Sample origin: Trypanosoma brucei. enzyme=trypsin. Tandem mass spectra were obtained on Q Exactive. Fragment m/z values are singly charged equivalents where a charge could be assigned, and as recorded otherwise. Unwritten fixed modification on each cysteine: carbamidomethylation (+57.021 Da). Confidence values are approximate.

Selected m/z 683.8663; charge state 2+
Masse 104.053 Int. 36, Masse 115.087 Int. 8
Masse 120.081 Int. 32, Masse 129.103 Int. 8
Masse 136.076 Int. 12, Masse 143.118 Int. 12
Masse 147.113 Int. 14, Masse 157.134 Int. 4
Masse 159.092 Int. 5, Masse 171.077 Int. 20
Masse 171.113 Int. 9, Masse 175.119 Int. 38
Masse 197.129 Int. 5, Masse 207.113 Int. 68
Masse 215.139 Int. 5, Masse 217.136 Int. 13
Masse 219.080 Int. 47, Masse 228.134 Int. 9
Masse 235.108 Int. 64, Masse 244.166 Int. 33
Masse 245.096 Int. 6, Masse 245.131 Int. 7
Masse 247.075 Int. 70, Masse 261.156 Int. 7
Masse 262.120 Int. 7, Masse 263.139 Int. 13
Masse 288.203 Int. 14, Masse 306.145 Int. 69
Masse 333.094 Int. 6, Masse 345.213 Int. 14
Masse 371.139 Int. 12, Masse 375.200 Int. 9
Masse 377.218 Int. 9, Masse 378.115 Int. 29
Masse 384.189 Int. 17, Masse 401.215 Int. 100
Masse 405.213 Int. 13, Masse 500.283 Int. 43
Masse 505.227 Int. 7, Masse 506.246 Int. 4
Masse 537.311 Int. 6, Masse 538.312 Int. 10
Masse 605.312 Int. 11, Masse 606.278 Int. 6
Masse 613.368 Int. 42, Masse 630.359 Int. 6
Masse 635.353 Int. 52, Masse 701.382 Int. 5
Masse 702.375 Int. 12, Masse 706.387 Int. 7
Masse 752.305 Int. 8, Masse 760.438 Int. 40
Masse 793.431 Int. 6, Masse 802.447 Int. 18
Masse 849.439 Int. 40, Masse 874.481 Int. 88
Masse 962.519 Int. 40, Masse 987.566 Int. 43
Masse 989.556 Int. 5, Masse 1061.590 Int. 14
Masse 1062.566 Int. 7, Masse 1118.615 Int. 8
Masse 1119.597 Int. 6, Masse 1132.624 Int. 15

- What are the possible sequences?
  SFAVLFEDLTPK, 0.99

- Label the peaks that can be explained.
    147.113 y1+
  244.166 y2+
  345.213 y3+
  702.375 y6+
  849.439 y7+
  962.519 y8+
  1061.590 y9+
  1132.624 y10+
  235.108 b2+
  306.145 b3+
  405.213 b4+
  129.103 y1-H2O+
  500.283 b5-H2O+
  207.113 a2+
  377.218 a4+
  505.227 int. LFED
  120.081 immonium F

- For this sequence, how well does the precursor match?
  Error in ppm: 0.0 (calculated m/z 683.8663).

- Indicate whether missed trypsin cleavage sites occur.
  No site was missed.

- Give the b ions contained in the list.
  b2, b3 and b4.

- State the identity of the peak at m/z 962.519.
  The ion y8+ accounts for m/z 962.519: the last 8 residues (LFEDLTPK), charge 1+.